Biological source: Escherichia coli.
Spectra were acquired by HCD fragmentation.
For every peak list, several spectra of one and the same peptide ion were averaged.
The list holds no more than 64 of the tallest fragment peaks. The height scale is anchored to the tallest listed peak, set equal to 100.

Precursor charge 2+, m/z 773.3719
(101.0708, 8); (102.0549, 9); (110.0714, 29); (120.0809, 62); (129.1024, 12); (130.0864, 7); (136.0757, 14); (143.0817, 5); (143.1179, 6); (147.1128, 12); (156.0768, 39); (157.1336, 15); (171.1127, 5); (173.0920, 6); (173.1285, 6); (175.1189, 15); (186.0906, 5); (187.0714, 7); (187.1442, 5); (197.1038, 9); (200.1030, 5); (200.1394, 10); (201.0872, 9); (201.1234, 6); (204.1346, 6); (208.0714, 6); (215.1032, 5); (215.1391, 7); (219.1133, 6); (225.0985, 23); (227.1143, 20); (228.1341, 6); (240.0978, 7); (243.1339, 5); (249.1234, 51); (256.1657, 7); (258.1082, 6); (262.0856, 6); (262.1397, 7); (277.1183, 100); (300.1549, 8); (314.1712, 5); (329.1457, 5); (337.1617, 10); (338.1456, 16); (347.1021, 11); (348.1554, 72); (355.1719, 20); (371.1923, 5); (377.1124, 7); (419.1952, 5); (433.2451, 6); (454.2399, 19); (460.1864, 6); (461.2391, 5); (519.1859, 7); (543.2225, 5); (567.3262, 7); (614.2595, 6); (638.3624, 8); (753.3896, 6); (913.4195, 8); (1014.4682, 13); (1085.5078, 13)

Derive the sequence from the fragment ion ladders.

Precursor: m/z 773.3719; charge: 2+; neutral mass: 1544.729 Da.

y series, read from the C-terminus, beginning at water plus a proton (19.018):
y1 156.0768: +137.0590 = H
y2 227.1143: +71.0375 = A
y3 355.1719: +128.0576 = Q
y4 454.2399: +99.0680 = V
y5 567.3262: +113.0863 = L/I
y6 638.3624: +71.0362 = A
y7 753.3896: +115.0272 = D
y ion 913.4195: +160.0299 = possibly C + G (order not shown)
y ion 1014.4682: +101.0487 = T
y ion 1085.5078: +71.0396 = A
Subtract the last y ion from the whole peptide (MH+): 460.23 = an unread stretch

Beginning at a proton (1.007), read the b ions from the N-terminus:
b2 277.1183: +276.1110 = possibly E + F (order not shown)
b3 348.1554: +71.0371 = A
b4 461.2391: +113.0837 = L/I

The steps fix [276.1110]ALAT[160.0299]DALVQAH, where a mass stands for residues that they leave open. Read L as L or I.

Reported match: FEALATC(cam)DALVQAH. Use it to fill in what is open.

The gap of 276.1110 is FE, calculated 276.111.
The gap of 160.0299 is C(cam), calculated 160.031.
Its calculated mass is 1544.729 Da, and the precursor gives 1544.729.

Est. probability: 0.99
Peak identities: 277.1183 b2, 348.1554 b3, 120.0809 imm. F, 249.1234 a2, 156.0768 y1, 110.0714 imm. H, 355.1719 y3, 227.1143 y2, 454.2399 y4, 338.1456 y3-NH3, 1085.5078 y10, 1014.4682 y9, 347.1021 int. C(cam)DA, 200.1394 int. VQ-CO, 337.1617 y3-H2O, 201.0872 int. EA, 102.0549 imm. E, 913.4195 y8, 101.0708 imm. Q, 300.1549 int. DAL, 638.3624 y6, 567.3262 y5, 187.0714 int. DA, 377.1124 int. TC(cam)D, 256.1657 int. ALA, 460.1864 int. C(cam)DAL, 753.3896 y7, 173.0920 int. AT, 433.2451 a4, 228.1341 int. VQ, 262.0856 int. TC(cam), 461.2391 b4, 200.1030 int. QA, 314.1712 int. EAL